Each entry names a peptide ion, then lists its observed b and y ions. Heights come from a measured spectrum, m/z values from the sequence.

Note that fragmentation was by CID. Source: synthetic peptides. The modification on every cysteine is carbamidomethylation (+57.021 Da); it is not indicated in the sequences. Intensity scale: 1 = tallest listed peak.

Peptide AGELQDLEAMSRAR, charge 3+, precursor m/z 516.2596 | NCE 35
    258.108,0.13 (b3)
    310.668,0.01 (y5^2)
    346.187,0.09 (y6^2)
    371.193,0.11 (b4)
    410.708,0.13 (y7^2)
    467.250,0.23 (y8^2)
    499.251,0.07 (b5)
    524.764,0.45 (y9^2)
    588.793,0.60 (y10^2)
    645.335,1.00 (y11^2)
    709.856,0.47 (y12^2)
    738.367,0.36 (y13^2)

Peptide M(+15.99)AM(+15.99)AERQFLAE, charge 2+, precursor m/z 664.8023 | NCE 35
    219.080,0.07 (b2)
    332.182,0.04 (y3)
    366.115,0.02 (b3)
    425.681,0.01 (b7^2)
    446.730,0.01 (y7^2)
    479.250,0.03 (y4)
    482.248,0.03 (y8^2)
    499.215,0.21 (b8^2)
    555.757,0.70 (b9^2)
    566.195,0.03 (b5)
    591.285,1.00 (y10^2)
    607.309,0.02 (y5)
    722.296,0.03 (b6)
    763.410,0.05 (y6)
    850.355,0.06 (b7)
    892.452,0.02 (y7)
    963.489,0.05 (y8)
    997.423,0.16 (b8)
    1110.525,0.30 (y9)
    1181.544,0.02 (b10)

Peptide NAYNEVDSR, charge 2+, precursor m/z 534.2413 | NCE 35
    175.119,0.01 (y1)
    186.087,0.20 (b2)
    262.151,0.18 (y2)
    349.151,0.38 (b3)
    377.178,0.24 (y3)
    441.701,0.14 (y7^2)
    463.194,0.09 (b4)
    476.246,0.27 (y4)
    477.220,0.13 (y8^2)
    592.236,0.12 (b5)
    605.289,0.21 (y5)
    691.305,0.07 (b6)
    719.332,0.80 (y6)
    806.332,0.15 (b7)
    882.395,1.00 (y7)
    893.364,0.02 (b8)

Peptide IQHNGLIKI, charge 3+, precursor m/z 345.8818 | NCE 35
    132.102,0.07 (y1)
    187.144,0.04 (y3^2)
    242.150,0.11 (b2)
    243.686,0.04 (y4^2)
    247.130,0.07 (b4^2)
    260.197,0.07 (y2)
    275.640,0.09 (b5^2)
    329.218,0.07 (y6^2)
    332.182,0.04 (b6^2)
    373.281,0.36 (y3)
    379.209,0.09 (b3)
    397.748,0.16 (y7^2)
    452.772,1.00 (b8^2)
    461.777,1.00 (y8^2)
    486.365,0.07 (y4)
    543.386,0.04 (y5)
    550.273,0.07 (b5)
    663.357,0.04 (b6)

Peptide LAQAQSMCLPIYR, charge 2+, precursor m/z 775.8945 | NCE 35
    313.187,0.07 (b3)
    338.182,0.09 (y2)
    384.224,0.08 (b4)
    451.266,0.02 (y3)
    512.283,0.11 (b5)
    548.319,1.00 (y4)
    584.286,0.03 (y9^2)
    599.315,0.05 (b6)
    619.805,0.01 (y10^2)
    661.403,0.23 (y5)
    683.834,0.08 (y11^2)
    719.352,0.04 (y12^2)
    730.355,0.08 (b7)
    821.434,0.33 (y6)
    890.386,0.07 (b8)
    952.474,0.24 (y7)
    1003.470,0.31 (b9)
    1039.506,0.47 (y8)
    1100.523,0.01 (b10)
    1167.565,0.19 (y9)
    1213.607,0.06 (b11)
    1238.602,0.14 (y10)
    1376.670,0.04 (b12)

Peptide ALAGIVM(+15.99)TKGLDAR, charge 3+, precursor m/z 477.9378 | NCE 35
    185.128,0.08 (b2)
    256.166,0.02 (b3)
    361.183,0.01 (y3)
    426.271,0.05 (b5)
    451.262,0.03 (b9^2)
    454.237,0.04 (y8^2)
    503.771,0.11 (y9^2)
    531.289,0.04 (y5)
    536.315,0.01 (b11^2)
    560.313,0.04 (y10^2)
    588.824,0.24 (y11^2)
    593.829,0.01 (b12^2)
    624.342,1.00 (y12^2)

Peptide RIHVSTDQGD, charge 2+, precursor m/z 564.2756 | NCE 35
    191.066,0.01 (y2)
    270.192,0.06 (b2)
    297.180,0.02 (b5^2)
    319.125,0.19 (y3)
    347.703,0.03 (b6^2)
    405.217,0.46 (b7^2)
    407.251,0.24 (b3)
    434.152,0.07 (y4)
    469.246,1.00 (b8^2)
    486.225,0.21 (y9^2)
    497.757,0.86 (b9^2)
    506.320,0.83 (b4)
    535.199,0.14 (y5)
    593.352,0.18 (b5)
    622.231,0.49 (y6)
    694.399,0.14 (b6)
    721.300,0.19 (y7)
    809.426,0.70 (b7)
    858.359,0.13 (y8)
    937.485,0.04 (b8)

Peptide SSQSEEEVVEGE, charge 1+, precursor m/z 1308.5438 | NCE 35
    519.205,0.01 (b5)
    648.247,0.04 (b6)
    661.304,0.06 (y6)
    777.290,0.12 (b7)
    790.346,0.02 (y7)
    876.358,0.65 (b8)
    919.389,0.02 (y8)
    975.427,0.88 (b9)
    1006.421,0.05 (y9)
    1104.469,1.00 (b10)
    1134.480,0.04 (y10)
    1161.491,0.54 (b11)

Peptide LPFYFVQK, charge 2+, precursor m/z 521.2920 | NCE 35
    211.144,0.05 (b2)
    275.171,0.01 (y2)
    358.213,0.02 (b3)
    374.240,0.02 (y3)
    416.224,0.09 (y6^2)
    464.750,1.00 (y7^2)
    668.344,0.02 (b5)
    684.372,0.15 (y5)
    767.413,0.02 (b6)
    831.440,0.29 (y6)
    895.471,0.03 (b7)
    928.493,0.10 (y7)